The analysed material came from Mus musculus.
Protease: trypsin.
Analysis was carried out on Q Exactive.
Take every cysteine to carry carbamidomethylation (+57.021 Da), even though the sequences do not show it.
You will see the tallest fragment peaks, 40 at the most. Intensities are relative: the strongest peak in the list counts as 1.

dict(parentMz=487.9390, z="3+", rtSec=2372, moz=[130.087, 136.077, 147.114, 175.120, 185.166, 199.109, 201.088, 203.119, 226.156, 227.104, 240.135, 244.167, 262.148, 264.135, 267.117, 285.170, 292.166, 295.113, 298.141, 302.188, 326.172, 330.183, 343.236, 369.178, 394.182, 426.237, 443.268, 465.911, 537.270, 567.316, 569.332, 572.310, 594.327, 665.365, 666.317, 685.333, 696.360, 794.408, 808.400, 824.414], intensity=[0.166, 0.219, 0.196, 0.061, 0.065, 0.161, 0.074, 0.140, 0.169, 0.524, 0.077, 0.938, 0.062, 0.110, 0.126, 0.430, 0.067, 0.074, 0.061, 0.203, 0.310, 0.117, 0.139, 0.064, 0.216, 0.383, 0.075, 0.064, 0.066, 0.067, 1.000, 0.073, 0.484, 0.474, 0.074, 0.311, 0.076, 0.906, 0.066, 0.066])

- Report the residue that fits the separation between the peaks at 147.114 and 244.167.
  Gap of 97.053 observed, consistent with residue mass 97.053 for proline (P).

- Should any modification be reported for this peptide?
  No modifications to list.

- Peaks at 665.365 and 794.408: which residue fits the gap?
  The separation is 129.043, consistent with glutamate (E) at residue mass 129.043.

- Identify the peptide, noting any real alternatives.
  KPEAPAAEVPEVPK
Match confidence: 0.90
Competing matches: none found

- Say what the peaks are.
    147.114 y1 +K
  244.167 y2 +P
  343.236 y3 +V
  569.332 y5 +PE
  285.170 y5++
  226.156 b2 +KP
  426.237 b4 +EA
  262.148 b5++ +P
  594.327 b6 +A
  665.365 b7 +A
  794.408 b8 +E
  130.087 y1-NH3
  199.109 int PE-CO
  201.088 int EA
  227.104 int PE
  240.135 int APA
  298.141 int PEA
  326.172 int EVP
  369.178 int EAPA
  537.270 int PEAPAA